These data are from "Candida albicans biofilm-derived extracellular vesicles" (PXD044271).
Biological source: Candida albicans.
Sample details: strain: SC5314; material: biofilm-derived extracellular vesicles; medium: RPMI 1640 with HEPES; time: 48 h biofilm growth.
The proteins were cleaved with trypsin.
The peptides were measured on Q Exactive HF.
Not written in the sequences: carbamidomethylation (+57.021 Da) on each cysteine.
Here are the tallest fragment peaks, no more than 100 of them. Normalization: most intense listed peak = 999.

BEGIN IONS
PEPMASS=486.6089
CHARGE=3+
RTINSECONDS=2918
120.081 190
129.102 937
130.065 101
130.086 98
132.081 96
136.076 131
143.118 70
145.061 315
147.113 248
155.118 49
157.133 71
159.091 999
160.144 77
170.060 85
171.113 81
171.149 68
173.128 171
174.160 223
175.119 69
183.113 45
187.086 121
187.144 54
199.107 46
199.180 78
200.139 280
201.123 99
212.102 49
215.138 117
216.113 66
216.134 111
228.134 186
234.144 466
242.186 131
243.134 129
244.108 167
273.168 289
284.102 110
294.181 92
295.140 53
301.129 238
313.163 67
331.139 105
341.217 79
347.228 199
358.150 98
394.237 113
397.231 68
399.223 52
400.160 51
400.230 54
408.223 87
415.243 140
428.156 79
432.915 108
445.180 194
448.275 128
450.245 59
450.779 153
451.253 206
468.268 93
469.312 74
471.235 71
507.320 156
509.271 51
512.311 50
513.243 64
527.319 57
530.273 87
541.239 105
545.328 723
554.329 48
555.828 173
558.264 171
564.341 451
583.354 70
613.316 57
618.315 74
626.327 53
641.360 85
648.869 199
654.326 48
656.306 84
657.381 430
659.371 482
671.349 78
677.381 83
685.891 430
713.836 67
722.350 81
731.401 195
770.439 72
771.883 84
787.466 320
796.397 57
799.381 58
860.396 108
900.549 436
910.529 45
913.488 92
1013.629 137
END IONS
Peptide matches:
1. SGWNILKNPTISK 0.99
Chemical formula: C66H108N18O19; Theoretical neutral mass: 1456.8038 Da; Precursor error: +0.7 ppm; Source protein: Lipase 4 (LIP4, Q9P8W1); Location: 304-316; Order taken from the database: none
Explained peaks:
mz,ion
147.113,y1
234.144,y2
347.228,y3
448.275,y4
545.328,y5
273.168,y5^2
659.371,y6
787.466,y7
394.237,y7^2
900.549,y8
450.779,y8^2
1013.629,y9
507.320,y9^2
564.341,y10^2
657.381,y11^2
685.891,y12^2
145.061,b2
331.139,b3
445.180,b4
558.264,b5
671.349,b6
400.230,b7^2
913.488,b8
129.102,y1-H2O
130.086,y1-NH3
216.134,y2-H2O
527.319,y5-H2O
641.360,y6-H2O
770.439,y7-NH3
555.828,y10-NH3^2
648.869,y11-NH3^2
677.381,y12-NH3^2
428.156,b4-NH3
541.239,b5-NH3
654.326,b6-NH3
530.273,a5
171.113,PT-CO internal
173.128,IS-CO internal
183.113,IS-H2O internal
187.144,TI-CO internal
199.107,PT internal
200.139,NI-CO internal
201.123,IS internal
212.102,NP internal
215.138,TI internal
216.113,GW-CO internal
228.134,NI internal
242.186,LK internal
244.108,GW internal
301.129,WN internal
341.217,NIL internal
358.150,GWN internal
399.223,PTIS internal
469.312,NILK internal
471.235,GWNI internal
159.091,imm W